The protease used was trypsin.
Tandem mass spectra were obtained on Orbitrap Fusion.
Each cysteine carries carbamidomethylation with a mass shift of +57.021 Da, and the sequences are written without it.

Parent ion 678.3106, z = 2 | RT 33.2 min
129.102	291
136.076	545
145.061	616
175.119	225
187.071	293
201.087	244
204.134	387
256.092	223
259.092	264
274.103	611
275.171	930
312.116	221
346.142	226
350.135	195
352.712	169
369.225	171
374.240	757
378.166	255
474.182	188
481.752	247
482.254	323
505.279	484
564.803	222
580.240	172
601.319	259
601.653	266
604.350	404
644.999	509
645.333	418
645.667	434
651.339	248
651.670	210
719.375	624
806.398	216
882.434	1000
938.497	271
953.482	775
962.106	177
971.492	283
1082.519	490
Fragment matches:
204.134  y2
275.171  y3
374.240  y4
505.279  y5
604.350  y6
719.375  y7
882.434  y8
953.482  y9
1082.519  y10
145.061  b2
274.103  b3
474.182  b5
129.102  y1-H2O
256.092  b3-H2O
187.071  int GE
201.087  int EA
259.092  int EE
346.142  int DVM
350.135  int AYD
378.166  int YDV
136.076  immonium Y
Candidate peptides:
  SGEEAYDVMVAGK | 99%
Modified residues: none; Chemical formula: C57H90N14O22S; Monoisotopic mass: 1354.6075 Da; Precursor error: -0.6 ppm; Share of listed intensity explained: 66%; Bond coverage: 10 of 12; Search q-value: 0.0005; Precursor neutral mass: 1354.607 Da; Order not fixed by the main ion series: S1-G2, G12-K13